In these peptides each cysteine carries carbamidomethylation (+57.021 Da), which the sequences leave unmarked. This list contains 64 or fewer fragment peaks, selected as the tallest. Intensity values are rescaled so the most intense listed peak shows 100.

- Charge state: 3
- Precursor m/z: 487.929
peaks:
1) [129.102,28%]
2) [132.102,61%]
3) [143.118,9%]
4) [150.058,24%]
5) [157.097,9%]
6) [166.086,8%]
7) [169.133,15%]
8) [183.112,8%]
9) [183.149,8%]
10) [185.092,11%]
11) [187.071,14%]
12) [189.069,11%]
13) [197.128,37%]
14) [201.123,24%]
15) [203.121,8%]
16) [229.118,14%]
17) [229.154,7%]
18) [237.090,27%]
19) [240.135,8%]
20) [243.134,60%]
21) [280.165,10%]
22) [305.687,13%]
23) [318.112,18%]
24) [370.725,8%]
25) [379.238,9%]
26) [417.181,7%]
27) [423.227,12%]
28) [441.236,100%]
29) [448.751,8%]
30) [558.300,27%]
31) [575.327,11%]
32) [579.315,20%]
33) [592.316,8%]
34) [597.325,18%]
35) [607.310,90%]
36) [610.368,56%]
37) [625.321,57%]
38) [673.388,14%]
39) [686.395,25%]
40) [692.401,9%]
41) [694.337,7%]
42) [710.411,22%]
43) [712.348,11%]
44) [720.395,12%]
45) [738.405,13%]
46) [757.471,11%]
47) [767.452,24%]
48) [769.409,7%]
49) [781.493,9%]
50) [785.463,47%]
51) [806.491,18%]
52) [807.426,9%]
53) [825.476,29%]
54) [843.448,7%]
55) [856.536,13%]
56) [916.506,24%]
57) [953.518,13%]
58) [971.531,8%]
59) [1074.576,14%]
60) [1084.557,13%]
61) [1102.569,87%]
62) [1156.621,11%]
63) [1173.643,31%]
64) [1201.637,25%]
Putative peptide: RSKADKVMGEVEL (confident)
Mods: none; Explained intensity: 35%; Bonds covered: 7 of 12; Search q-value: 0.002; From protein: GB1/RHD3-type G domain-containing protein (atln-1, Q9BMU4); Observed mass: 1460.765 Da; Residues the ladder does not order: R1-D5, G9-E10
Identified fragments: 132.102 = y1, 558.300 = b5, 686.395 = b6, 785.463 = b7, 916.506 = b8, 1102.569 = b10, 1201.637 = b11, 243.134 = y2-H2O, 767.452 = b7-H2O, 1084.557 = b10-H2O, 592.316 = b11-H2O 2+, 757.471 = a7, 1074.576 = a10, 1173.643 = a11, 318.112 = int. MGE, 417.181 = int. VMGE

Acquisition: The sample derives from Caenorhabditis elegans. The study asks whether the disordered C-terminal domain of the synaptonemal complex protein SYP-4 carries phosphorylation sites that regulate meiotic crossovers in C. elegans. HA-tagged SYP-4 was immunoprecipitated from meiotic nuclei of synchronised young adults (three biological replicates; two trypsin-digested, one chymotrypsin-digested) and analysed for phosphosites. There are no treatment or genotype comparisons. Sample details: strain: syp-4::ha(ie29); gfp::cosa-1(meIs8); genotype: HA-tagged SYP-4, GFP-tagged COSA-1; material: meiotic nuclei from germline; time: young adult (48 hours after L1); medium: peptone-enriched nematode growth medium with E. coli OP50; treatment: bait: anti-HA antibody (SYP-4::HA); extract: anti-HA immunoprecipitation, in-gel digestion. Proteolytic enzyme: chymotrypsin.